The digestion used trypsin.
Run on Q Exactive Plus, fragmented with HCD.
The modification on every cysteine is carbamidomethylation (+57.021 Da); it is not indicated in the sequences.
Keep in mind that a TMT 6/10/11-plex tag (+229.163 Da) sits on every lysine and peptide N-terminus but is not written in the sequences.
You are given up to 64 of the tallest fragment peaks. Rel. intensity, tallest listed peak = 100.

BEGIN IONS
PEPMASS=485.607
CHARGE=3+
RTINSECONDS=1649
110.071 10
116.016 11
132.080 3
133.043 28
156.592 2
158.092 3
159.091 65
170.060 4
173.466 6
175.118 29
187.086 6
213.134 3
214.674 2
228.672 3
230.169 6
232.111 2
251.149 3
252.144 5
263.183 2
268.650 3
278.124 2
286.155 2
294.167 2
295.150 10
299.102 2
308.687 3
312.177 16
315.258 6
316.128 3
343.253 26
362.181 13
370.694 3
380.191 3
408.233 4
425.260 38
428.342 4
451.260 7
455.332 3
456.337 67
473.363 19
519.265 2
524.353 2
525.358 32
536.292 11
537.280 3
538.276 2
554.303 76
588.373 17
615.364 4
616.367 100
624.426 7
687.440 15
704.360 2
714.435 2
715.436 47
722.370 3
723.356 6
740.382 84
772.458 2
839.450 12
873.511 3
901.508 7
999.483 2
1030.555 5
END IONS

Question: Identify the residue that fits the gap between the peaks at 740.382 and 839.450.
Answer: The spacing comes out at 99.068. That corresponds to valine (V), residue mass 99.068.

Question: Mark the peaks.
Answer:
110.071: immonium H
133.043: immonium C(cam)
156.592: y2++
158.092: y1-NH3
159.091: immonium W
175.118: y1
213.134: y3++
230.169: cleaved tag
251.149: internal IH
268.650: y4-H2O++
286.155: internal VW
294.167: y2-H2O
295.150: y2-NH3
312.177: y2
315.258: a1
316.128: internal WE
343.253: b1
362.181: y5-NH3++
370.694: y5++
380.191: internal EIH
408.233: y3-NH3
425.260: y3
428.342: a2
456.337: b2
536.292: y4-H2O
537.280: y4-NH3
554.303: y4
588.373: a3
616.367: b3
687.440: a4
715.436: b4
722.370: y5-H2O
723.356: y5-NH3
740.382: y5
839.450: y6
901.508: b5
999.483: y7
1030.555: b6

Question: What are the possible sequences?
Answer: LLCVWEIHR (99%)

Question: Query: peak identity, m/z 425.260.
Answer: Ion: y3. m/z: 425.260. Corresponds to the last 3 residues (IHR), charge 1+.

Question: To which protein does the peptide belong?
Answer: Uncharacterized protein (CTHT_0048400, G0SB01, Chaetomium thermophilum), residues 416 to 424.

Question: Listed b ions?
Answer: b1, b2, b3, b4, b5 and b6.

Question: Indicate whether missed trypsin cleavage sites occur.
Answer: Zero missed sites.